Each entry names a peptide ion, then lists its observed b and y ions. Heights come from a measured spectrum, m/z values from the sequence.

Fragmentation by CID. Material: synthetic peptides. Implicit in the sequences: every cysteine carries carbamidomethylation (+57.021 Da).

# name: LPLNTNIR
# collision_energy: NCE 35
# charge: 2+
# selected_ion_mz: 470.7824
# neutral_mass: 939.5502
peak | m/z (Th) | relative abundance | label
1 | 175.119 | 10 | y1+
2 | 211.144 | 80 | b2+
3 | 324.228 | 20 | b3+
4 | 365.714 | 20 | y6++
5 | 402.246 | 20 | y3+
6 | 414.240 | 999 | y7++
7 | 438.271 | 20 | b4+
8 | 503.294 | 70 | y4+
9 | 617.337 | 190 | y5+
10 | 730.421 | 190 | y6+
11 | 827.473 | 50 | y7+
$$$$

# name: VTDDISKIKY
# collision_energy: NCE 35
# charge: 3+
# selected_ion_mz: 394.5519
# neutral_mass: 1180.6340
peak | m/z (Th) | relative abundance | label
1 | 182.081 | 40 | y1+
2 | 201.123 | 60 | b2+
3 | 310.176 | 40 | y2+
4 | 376.239 | 110 | y6++
5 | 380.198 | 20 | b7++
6 | 431.177 | 20 | b4+
7 | 433.753 | 30 | y7++
8 | 491.266 | 569 | y8++
9 | 500.787 | 80 | b9++
10 | 541.790 | 999 | y9++
11 | 638.387 | 20 | y5+
$$$$

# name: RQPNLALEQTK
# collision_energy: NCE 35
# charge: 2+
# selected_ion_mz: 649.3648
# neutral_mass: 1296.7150
peak | m/z (Th) | relative abundance | label
1 | 248.160 | 200 | y2+
2 | 285.167 | 90 | b2+
3 | 305.177 | 10 | b5++
4 | 340.696 | 80 | b6++
5 | 376.219 | 130 | y3+
6 | 397.238 | 70 | b7++
7 | 461.759 | 100 | b8++
8 | 496.263 | 80 | b4+
9 | 505.262 | 200 | y4+
10 | 507.285 | 20 | y9++
11 | 525.788 | 30 | b9++
12 | 576.312 | 170 | b10++
13 | 609.347 | 270 | b5+
14 | 618.346 | 220 | y5+
15 | 680.384 | 539 | b6+
16 | 689.383 | 150 | y6+
17 | 793.468 | 709 | b7+
18 | 802.467 | 40 | y7+
19 | 922.510 | 999 | b8+
20 | 1013.563 | 180 | y9+
21 | 1050.569 | 599 | b9+
22 | 1141.621 | 70 | y10+
23 | 1151.617 | 280 | b10+
$$$$

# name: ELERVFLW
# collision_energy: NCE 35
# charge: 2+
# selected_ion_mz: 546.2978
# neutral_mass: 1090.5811
peak | m/z (Th) | relative abundance | label
1 | 205.097 | 999 | y1+
2 | 243.134 | 64 | b2+
3 | 318.181 | 858 | y2+
4 | 372.177 | 13 | b3+
5 | 387.711 | 13 | b6++
6 | 425.235 | 13 | y6++
7 | 444.253 | 128 | b7++
8 | 465.250 | 166 | y3+
9 | 481.777 | 38 | y7++
10 | 528.278 | 487 | b4+
11 | 564.318 | 38 | y4+
12 | 627.346 | 90 | b5+
13 | 720.419 | 51 | y5+
14 | 774.414 | 423 | b6+
15 | 849.462 | 115 | y6+
16 | 887.499 | 973 | b7+
$$$$

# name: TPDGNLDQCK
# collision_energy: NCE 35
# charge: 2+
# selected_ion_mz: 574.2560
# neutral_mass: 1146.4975
peak | m/z (Th) | relative abundance | label
1 | 199.108 | 50 | b2+
2 | 307.143 | 100 | y2+
3 | 314.135 | 80 | b3+
4 | 371.156 | 20 | b4+
5 | 417.692 | 130 | y7++
6 | 435.202 | 180 | y3+
7 | 475.206 | 40 | y8++
8 | 485.199 | 70 | b5+
9 | 523.732 | 999 | y9++
10 | 550.229 | 310 | y4+
11 | 598.283 | 60 | b6+
12 | 663.313 | 210 | y5+
13 | 713.310 | 320 | b7+
14 | 777.356 | 80 | y6+
15 | 834.377 | 290 | y7+
16 | 841.369 | 40 | b8+
17 | 949.404 | 380 | y8+
18 | 1001.399 | 30 | b9+
19 | 1046.457 | 30 | y9+
$$$$

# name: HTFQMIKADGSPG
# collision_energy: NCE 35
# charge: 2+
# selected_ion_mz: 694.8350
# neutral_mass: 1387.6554
peak | m/z (Th) | relative abundance | label
1 | 239.114 | 257 | b2+
2 | 260.124 | 29 | y3+
3 | 317.146 | 29 | y4+
4 | 386.182 | 57 | b3+
5 | 432.173 | 29 | y5+
6 | 502.247 | 29 | y10++
7 | 503.210 | 114 | y6+
8 | 514.241 | 171 | b4+
9 | 536.766 | 371 | b9++
10 | 565.277 | 57 | b10++
11 | 608.793 | 342 | b11++
12 | 626.306 | 29 | y12++
13 | 631.305 | 428 | y7+
14 | 645.281 | 314 | b5+
15 | 657.319 | 200 | b12++
16 | 744.389 | 200 | y8+
17 | 758.365 | 885 | b6+
18 | 875.429 | 171 | y9+
19 | 886.460 | 200 | b7+
20 | 957.497 | 114 | b8+
21 | 1003.488 | 143 | y10+
22 | 1072.524 | 285 | b9+
23 | 1129.546 | 114 | b10+
24 | 1150.556 | 714 | y11+
25 | 1216.578 | 999 | b11+
26 | 1251.604 | 228 | y12+
$$$$

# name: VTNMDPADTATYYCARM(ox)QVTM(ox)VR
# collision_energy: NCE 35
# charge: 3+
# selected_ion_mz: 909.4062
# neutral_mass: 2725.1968
peak | m/z (Th) | relative abundance | label
1 | 315.166 | 20 | b3+
2 | 446.207 | 20 | b4+
3 | 526.771 | 20 | y8++
4 | 561.234 | 100 | b5+
5 | 562.289 | 20 | y9++
6 | 642.305 | 10 | y10++
7 | 723.836 | 30 | y11++
8 | 749.397 | 50 | y6+
9 | 805.368 | 80 | y12++
10 | 844.351 | 20 | b8+
11 | 855.892 | 70 | y13++
12 | 891.410 | 230 | y14++
13 | 941.934 | 60 | y15++
14 | 999.448 | 30 | y16++
15 | 1034.966 | 80 | y17++
16 | 1083.492 | 999 | y18++
17 | 1123.571 | 30 | y9+
18 | 1141.006 | 450 | y19++
19 | 1206.526 | 110 | y20++
20 | 1263.548 | 150 | y21++
21 | 1314.072 | 20 | y22++
$$$$

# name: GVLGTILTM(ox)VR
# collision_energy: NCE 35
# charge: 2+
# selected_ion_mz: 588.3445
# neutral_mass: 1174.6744
peak | m/z (Th) | relative abundance | label
1 | 175.119 | 77 | y1+
2 | 270.181 | 77 | b3+
3 | 274.187 | 487 | y2+
4 | 327.203 | 77 | b4+
5 | 421.223 | 563 | y3+
6 | 428.250 | 154 | b5+
7 | 510.300 | 666 | y9++
8 | 522.270 | 973 | y4+
9 | 541.334 | 487 | b6+
10 | 635.354 | 999 | y5+
11 | 654.419 | 538 | b7+
12 | 748.439 | 384 | y6+
13 | 755.466 | 282 | b8+
14 | 849.486 | 179 | y7+
15 | 902.502 | 435 | b9+
16 | 906.508 | 359 | y8+
17 | 1001.570 | 359 | b10+
18 | 1019.592 | 51 | y9+
$$$$

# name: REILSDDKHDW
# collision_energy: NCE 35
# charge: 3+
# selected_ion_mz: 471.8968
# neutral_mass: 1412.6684
peak | m/z (Th) | relative abundance | label
1 | 205.097 | 250 | y1+
2 | 286.151 | 47 | b2+
3 | 293.143 | 109 | y4++
4 | 300.179 | 31 | b5++
5 | 320.124 | 187 | y2+
6 | 350.656 | 578 | y5++
7 | 399.235 | 343 | b3+
8 | 408.170 | 94 | y6++
9 | 451.686 | 203 | y7++
10 | 457.183 | 94 | y3+
11 | 508.228 | 16 | y8++
12 | 512.319 | 250 | b4+
13 | 547.783 | 140 | b9++
14 | 585.278 | 47 | y4+
15 | 599.351 | 62 | b5+
16 | 605.297 | 999 | b10++
17 | 700.305 | 47 | y5+
18 | 714.378 | 375 | b6+
19 | 815.332 | 62 | y6+
20 | 829.405 | 125 | b7+
21 | 902.364 | 78 | y7+
22 | 957.500 | 94 | b8+
$$$$

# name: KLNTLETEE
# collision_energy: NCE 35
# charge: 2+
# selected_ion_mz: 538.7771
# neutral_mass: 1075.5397
peak | m/z (Th) | relative abundance | label
1 | 242.186 | 40 | b2+
2 | 277.103 | 110 | y2+
3 | 350.205 | 20 | b6++
4 | 356.229 | 120 | b3+
5 | 378.151 | 460 | y3+
6 | 400.729 | 30 | b7++
7 | 457.277 | 160 | b4+
8 | 465.251 | 150 | b8++
9 | 507.193 | 719 | y4+
10 | 570.361 | 709 | b5+
11 | 620.277 | 140 | y5+
12 | 699.404 | 869 | b6+
13 | 721.325 | 170 | y6+
14 | 800.451 | 390 | b7+
15 | 835.368 | 70 | y7+
16 | 929.494 | 999 | b8+
$$$$

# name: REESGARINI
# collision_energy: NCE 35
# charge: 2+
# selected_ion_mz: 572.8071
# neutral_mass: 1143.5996
peak | m/z (Th) | relative abundance | label
1 | 286.151 | 53 | b2+
2 | 393.696 | 158 | b7++
3 | 415.194 | 105 | b3+
4 | 450.238 | 79 | b8++
5 | 507.260 | 999 | b9++
6 | 630.284 | 53 | b6+
7 | 730.421 | 184 | y7+
8 | 859.463 | 79 | y8+
9 | 988.506 | 79 | y9+
$$$$

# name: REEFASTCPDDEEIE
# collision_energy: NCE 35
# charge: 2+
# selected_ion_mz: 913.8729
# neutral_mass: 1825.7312
peak | m/z (Th) | relative abundance | label
1 | 261.145 | 20 | y2+
2 | 286.151 | 20 | b2+
3 | 390.187 | 20 | y3+
4 | 411.193 | 30 | b7++
5 | 415.194 | 80 | b3+
6 | 519.230 | 30 | y4+
7 | 539.735 | 10 | b9++
8 | 562.262 | 80 | b4+
9 | 633.299 | 380 | b5+
10 | 634.257 | 170 | y5+
11 | 654.762 | 40 | b11++
12 | 719.283 | 50 | b12++
13 | 720.331 | 160 | b6+
14 | 749.284 | 90 | y6+
15 | 783.804 | 589 | b13++
16 | 821.379 | 509 | b7+
17 | 840.346 | 999 | b14++
18 | 846.336 | 859 | y7+
19 | 981.409 | 919 | b8+
20 | 1006.367 | 310 | y8+
21 | 1078.462 | 30 | b9+
22 | 1107.415 | 90 | y9+
23 | 1193.489 | 100 | b10+
24 | 1194.447 | 290 | y10+
25 | 1265.484 | 90 | y11+
26 | 1308.516 | 120 | b11+
27 | 1412.552 | 40 | y12+
28 | 1437.559 | 120 | b12+
29 | 1566.601 | 240 | b13+
$$$$

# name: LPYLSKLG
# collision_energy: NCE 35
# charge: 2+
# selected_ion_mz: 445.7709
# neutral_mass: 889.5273
peak | m/z (Th) | relative abundance | label
1 | 189.123 | 20 | y2+
2 | 211.144 | 70 | b2+
3 | 317.218 | 10 | y3+
4 | 340.703 | 90 | y6++
5 | 351.713 | 20 | b6++
6 | 374.207 | 60 | b3+
7 | 389.229 | 999 | y7++
8 | 404.250 | 130 | y4+
9 | 408.255 | 50 | b7++
10 | 487.292 | 30 | b4+
11 | 517.334 | 110 | y5+
12 | 680.398 | 250 | y6+
13 | 702.419 | 50 | b6+
14 | 777.451 | 70 | y7+
$$$$

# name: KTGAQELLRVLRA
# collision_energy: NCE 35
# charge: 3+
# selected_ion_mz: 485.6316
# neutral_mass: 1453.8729
peak | m/z (Th) | relative abundance | label
1 | 420.793 | 120 | y7++
2 | 458.309 | 20 | y4+
3 | 549.343 | 20 | y9++
4 | 584.862 | 40 | y10++
5 | 605.369 | 10 | b11++
6 | 613.372 | 699 | y11++
7 | 614.410 | 90 | y5+
8 | 615.310 | 20 | b6+
9 | 663.896 | 999 | y12++
$$$$